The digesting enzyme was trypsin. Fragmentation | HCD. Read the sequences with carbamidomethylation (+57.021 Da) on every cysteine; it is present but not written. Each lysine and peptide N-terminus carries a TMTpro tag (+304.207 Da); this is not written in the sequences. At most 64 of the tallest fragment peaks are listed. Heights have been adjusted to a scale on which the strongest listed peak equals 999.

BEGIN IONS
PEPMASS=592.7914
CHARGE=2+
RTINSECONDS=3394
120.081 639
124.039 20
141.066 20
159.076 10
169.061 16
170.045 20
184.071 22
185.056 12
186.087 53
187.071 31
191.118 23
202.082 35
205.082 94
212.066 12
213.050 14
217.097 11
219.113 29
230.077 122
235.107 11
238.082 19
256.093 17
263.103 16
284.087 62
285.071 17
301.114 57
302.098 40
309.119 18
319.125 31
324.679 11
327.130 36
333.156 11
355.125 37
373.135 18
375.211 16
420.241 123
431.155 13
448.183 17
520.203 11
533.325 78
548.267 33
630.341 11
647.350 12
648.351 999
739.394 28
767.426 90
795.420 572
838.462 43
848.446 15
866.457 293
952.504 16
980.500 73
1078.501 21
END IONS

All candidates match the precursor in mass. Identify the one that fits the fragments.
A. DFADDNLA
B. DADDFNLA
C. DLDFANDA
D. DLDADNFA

DLDFANDA, labeled C. How many b and y ions does each candidate match? 1 for A, 1 for B, 8 for C and 3 for D.

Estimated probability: 99%
Assignments:
120.081	Imm-F
186.087	int(AN)
187.071	y2-18
191.118	int(FA-28)
202.082	int(ND-28)
205.082	y2
219.113	int(FA)
230.077	int(ND)
235.107	int(DF-28)
263.103	int(DF)
301.114	y3-18
302.098	y3-17
319.125	y3
333.156	int(FAN)
373.135	y4-17
420.241	b1
448.183	int(DFAN)
520.203	y5-17
533.325	b2
630.341	b3-18
648.351	b3
767.426	a4
795.420	b4
838.462	a5
848.446	b5-18
866.457	b5
952.504	a6
980.500	b6
1078.501	b7-17